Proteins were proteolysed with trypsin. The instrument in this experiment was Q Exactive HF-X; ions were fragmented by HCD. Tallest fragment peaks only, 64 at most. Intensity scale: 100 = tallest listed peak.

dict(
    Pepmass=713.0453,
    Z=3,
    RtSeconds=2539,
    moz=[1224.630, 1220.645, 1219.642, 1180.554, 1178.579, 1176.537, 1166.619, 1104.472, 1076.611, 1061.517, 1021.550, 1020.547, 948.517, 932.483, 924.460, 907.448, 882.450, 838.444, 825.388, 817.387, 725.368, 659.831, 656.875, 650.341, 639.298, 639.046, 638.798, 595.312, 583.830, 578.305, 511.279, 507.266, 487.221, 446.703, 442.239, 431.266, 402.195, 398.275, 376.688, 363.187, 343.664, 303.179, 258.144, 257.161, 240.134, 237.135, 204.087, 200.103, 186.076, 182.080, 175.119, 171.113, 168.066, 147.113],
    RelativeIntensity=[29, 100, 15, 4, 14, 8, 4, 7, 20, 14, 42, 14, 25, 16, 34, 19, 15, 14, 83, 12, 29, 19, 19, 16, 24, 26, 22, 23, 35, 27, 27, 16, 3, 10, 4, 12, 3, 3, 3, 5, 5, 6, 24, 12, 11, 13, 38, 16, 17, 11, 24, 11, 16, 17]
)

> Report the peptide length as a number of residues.
17 amino acid residues.

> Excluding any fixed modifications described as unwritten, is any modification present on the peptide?
None to report.

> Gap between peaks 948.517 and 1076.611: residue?
The residue matching the gap of 128.094 is lysine (K), residue mass 128.095.

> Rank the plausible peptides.
LRNYYDVHKELFQGVQK
Probability: 99%

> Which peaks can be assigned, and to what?
147.113 → y1
257.161 → y2-H2O
258.144 → y2-NH3
431.266 → y4
595.312 → b9++
656.875 → y11++
659.831 → b10++
825.388 → b6
882.450 → b14++
924.460 → b7
948.517 → y8
1061.517 → b8
1076.611 → y9

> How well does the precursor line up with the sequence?
Calculated m/z: 713.0445; error: +1.1 ppm.